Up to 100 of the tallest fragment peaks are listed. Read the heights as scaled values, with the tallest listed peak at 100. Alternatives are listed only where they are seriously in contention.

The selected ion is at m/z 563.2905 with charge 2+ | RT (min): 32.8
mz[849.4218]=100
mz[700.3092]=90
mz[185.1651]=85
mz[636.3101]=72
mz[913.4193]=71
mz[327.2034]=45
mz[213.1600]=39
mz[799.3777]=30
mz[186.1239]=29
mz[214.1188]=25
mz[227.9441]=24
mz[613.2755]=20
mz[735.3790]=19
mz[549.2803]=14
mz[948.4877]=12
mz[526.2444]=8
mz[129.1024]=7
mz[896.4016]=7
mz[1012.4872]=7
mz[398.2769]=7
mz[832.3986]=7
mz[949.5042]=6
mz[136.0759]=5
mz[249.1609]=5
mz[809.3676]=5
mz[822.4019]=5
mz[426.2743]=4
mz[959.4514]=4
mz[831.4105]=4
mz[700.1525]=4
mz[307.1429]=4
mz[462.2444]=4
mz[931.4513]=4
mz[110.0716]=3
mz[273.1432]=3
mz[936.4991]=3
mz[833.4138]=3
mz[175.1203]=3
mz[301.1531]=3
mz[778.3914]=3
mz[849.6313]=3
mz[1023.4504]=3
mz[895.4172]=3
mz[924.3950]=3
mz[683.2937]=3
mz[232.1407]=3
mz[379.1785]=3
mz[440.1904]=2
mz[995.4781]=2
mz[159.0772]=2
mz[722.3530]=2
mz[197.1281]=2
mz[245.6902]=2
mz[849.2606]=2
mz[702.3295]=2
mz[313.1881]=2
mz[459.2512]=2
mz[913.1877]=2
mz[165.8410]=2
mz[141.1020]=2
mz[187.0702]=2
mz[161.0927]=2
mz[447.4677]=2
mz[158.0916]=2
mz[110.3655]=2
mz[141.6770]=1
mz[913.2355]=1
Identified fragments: y1 +R 175.1203, y2 +G 232.1407, y3 +M[Oxidation] 379.1785, y4 +F 526.2444, y5 +S 613.2755, y5^2 307.1429, y6 +S 700.3092, y7 +V 799.3777, y8 +N 913.4193, y9 +V 1012.4872, b2 +IV 213.1600, b3 +N 327.2034, b4 +V 426.2743, y1-NH3 158.0916, y4-CH4SO 462.2444, y5-CH4SO 549.2803, y6-CH4SO 636.3101, y7-CH4SO 735.3790, y8-CH4SO 849.4218, y8-H2O 895.4172, y8-NH3 896.4016, y9-CH4SO 948.4877, a2 185.1651, a4 398.2769, internal VN-CO 186.1239, internal VN 214.1188, internal NVS 301.1531, internal VNV 313.1881
Suggested sequence: IVNVSSFM[Oxidation]GR 0.99
Monoisotopic mass: 1124.5648 Da | Precursor mass error: +1.4 ppm | Matched intensity: 83% | Bonds covered: 9 of 9 | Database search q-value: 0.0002 | Protein: 17-beta-hydroxysteroid dehydrogenase type 6 (HSD17B6, G5BB63) | Organism: Heterocephalus glaber | Observed mass: 1124.566 Da | Order taken from the database: none

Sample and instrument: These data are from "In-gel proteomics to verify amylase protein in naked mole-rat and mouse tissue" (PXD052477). Species listed for the study: Mus musculus and Heterocephalus glaber. The sample: extract: in-gel tryptic digest. Protease for the digest: trypsin. How were the spectra acquired? On Orbitrap Exploris 480, using HCD.